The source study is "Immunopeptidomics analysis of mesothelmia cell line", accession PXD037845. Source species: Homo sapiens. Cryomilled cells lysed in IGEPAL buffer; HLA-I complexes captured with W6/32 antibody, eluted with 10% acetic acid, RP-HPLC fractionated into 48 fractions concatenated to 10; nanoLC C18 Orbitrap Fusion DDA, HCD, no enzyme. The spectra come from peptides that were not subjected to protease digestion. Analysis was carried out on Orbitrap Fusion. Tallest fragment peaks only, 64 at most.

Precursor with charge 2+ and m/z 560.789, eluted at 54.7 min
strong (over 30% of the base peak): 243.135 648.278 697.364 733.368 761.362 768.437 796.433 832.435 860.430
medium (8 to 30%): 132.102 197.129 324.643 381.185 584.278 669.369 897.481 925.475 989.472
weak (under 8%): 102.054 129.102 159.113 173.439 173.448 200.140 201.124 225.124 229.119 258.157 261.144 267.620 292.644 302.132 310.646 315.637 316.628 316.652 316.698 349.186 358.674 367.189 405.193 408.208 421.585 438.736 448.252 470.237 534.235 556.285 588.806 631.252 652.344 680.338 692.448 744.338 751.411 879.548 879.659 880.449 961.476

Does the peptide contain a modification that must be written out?
Yes, record oxidation on M3.

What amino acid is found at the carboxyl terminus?
It is leucine or isoleucine (L/I).

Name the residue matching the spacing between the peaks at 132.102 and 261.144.
A difference of 129.042 is observed; it matches glutamate (E), residue mass 129.043.

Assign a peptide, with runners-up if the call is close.
RTM(ox)ENLVEL
Estimated confidence: secure

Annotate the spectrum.
102.054 (immonium E); 132.102 (y1); 201.124 (internal VE-CO); 229.119 (internal VE); 243.135 (y2-H2O); 258.157 (b2); 261.144 (y2); 267.620 (b4++); 315.637 (b5-H2O++); 324.643 (b5++); 381.185 (b6++); 405.193 (b3); 470.237 (b4-CH4SO); 534.235 (b4); 584.278 (b5-CH4SO); 631.252 (b5-NH3); 648.278 (b5); 697.364 (b6-CH4SO); 733.368 (a6); 744.338 (b6-NH3); 761.362 (b6); 796.433 (b7-CH4SO); 832.435 (a7); 860.430 (b7); 925.475 (b8-CH4SO); 961.476 (a8); 989.472 (b8)

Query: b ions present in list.
b2, b3, b4, b5, b6, b7 and b8.